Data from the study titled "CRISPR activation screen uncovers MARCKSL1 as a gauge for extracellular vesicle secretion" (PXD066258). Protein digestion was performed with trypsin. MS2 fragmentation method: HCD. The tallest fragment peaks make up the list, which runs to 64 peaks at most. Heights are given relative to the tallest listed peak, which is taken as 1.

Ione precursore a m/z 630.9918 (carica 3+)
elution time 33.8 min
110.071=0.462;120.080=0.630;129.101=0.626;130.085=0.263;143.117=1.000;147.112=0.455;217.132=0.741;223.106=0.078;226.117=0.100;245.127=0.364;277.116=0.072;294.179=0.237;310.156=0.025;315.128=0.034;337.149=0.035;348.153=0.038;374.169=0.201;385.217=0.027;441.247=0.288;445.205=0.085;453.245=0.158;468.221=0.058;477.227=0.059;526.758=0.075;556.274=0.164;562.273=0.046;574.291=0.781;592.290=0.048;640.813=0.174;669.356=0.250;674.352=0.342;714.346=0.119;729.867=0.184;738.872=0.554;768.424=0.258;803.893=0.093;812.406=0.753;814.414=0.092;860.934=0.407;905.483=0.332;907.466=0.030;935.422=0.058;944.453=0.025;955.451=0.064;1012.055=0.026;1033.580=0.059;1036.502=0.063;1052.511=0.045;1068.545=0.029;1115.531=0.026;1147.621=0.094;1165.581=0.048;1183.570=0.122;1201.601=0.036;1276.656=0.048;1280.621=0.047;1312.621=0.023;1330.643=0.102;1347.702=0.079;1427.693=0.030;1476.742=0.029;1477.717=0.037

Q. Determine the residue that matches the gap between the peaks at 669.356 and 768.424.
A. Measured gap 99.068 versus residue mass 99.068: a match to valine (V).

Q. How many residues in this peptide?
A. Length: 16 residues.

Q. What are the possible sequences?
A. GLPFEAENKHVIDFFK (almost certain)

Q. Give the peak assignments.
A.
mz,ion
143.117,a2
574.291,y14³⁺
812.406,y13²⁺
217.132,internal-PF-CO
120.080,immonium F
129.101,y1-H2O
738.872,y12²⁺
110.071,immonium H
147.112,y1
860.934,y14²⁺
245.127,internal-PF
674.352,y11²⁺
905.483,y7
441.247,y3
130.085,y1-NH3
768.424,y6
669.356,y5
294.179,y2
374.169,internal-PFE
729.867,y12-H2O²⁺
556.274,y4
453.245,y7²⁺
1147.621,y9
803.893,y13-NH3²⁺
445.205,internal-PFEA
1347.702,y11
277.116,internal-FE
1033.580,y8
1276.656,y10
562.273,b10²⁺
348.153,internal-FEA
315.128,internal-AEN
1476.742,y12